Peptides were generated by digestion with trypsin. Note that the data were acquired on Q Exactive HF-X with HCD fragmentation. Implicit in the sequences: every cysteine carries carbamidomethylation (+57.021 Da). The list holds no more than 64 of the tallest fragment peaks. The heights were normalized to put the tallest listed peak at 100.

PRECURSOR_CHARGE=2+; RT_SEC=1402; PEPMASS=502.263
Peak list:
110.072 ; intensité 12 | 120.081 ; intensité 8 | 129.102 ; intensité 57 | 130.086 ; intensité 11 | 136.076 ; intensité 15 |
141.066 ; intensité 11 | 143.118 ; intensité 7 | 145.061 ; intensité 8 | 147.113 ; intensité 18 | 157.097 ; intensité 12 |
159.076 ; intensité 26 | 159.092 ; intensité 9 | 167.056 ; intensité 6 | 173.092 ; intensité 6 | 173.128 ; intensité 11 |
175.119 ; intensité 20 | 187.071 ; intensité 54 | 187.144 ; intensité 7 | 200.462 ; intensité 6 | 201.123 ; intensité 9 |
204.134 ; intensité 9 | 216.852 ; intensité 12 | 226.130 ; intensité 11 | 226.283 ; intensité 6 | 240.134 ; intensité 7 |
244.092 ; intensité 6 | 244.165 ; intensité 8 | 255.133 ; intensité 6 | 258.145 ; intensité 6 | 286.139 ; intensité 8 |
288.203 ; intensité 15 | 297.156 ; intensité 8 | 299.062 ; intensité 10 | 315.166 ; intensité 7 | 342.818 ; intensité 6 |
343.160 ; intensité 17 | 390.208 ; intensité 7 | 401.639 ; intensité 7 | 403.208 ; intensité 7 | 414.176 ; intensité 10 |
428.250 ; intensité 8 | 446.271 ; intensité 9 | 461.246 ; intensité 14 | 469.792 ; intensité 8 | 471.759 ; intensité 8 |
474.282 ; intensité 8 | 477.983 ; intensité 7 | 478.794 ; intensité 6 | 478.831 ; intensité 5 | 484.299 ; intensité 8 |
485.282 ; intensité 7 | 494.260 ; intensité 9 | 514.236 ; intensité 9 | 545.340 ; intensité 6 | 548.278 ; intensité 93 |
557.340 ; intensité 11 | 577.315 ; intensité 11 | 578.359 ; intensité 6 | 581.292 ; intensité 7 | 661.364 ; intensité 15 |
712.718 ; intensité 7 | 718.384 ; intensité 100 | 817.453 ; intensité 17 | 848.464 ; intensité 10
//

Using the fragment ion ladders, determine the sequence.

For the precursor at m/z 502.263 in charge state 2+, the neutral mass is 1002.511 Da.

From the C-terminus, the y series, with water plus one proton (19.018) as its origin:
y1 175.119: +156.101 = R
y3 390.208: +215.089 = tentatively N + T, or Q + S, order unknown
y4 461.246: +71.038 = A
y5 548.278: +87.032 = S
y6 661.364: +113.086 = L/I
y7 718.384: +57.020 = G
y8 817.453: +99.069 = V
End of the y ladder to MH+: 186.07 = tentatively W, or A + D, or E + G, order unknown

In the b series, reading runs from the N-terminus and begins at a proton (1.007):
b? 187.071: +186.064 = tentatively W, or A + D, or E + G, order unknown
b? 286.139: +99.068 = V
b? 343.160: +57.021 = G

Putting the steps together: [186.064 Da]VGLSA[215.089 Da]R. This is not a full sequence. L is written for L/I.

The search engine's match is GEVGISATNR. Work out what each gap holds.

GE accounts for the 186.064 gap (calc. 186.064).
TN accounts for the 215.089 gap (calc. 215.091).
Calculated mass 1002.509 Da; observed 1002.511 Da.

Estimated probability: 99%
Peak annotations: y7 (718.384) | y5 (548.278) | internal VG-CO (129.102) | b2 (187.071) | a2 (159.076) | y1 (175.119) | y8 (817.453) | b4 (343.160) | y6 (661.364) | y4 (461.246) | internal VG (157.097) | internal IS-CO (173.128) | internal IS (201.123) | b3 (286.139) | a4 (315.166) | y3 (390.208) | a3 (258.145) | internal AT (173.092)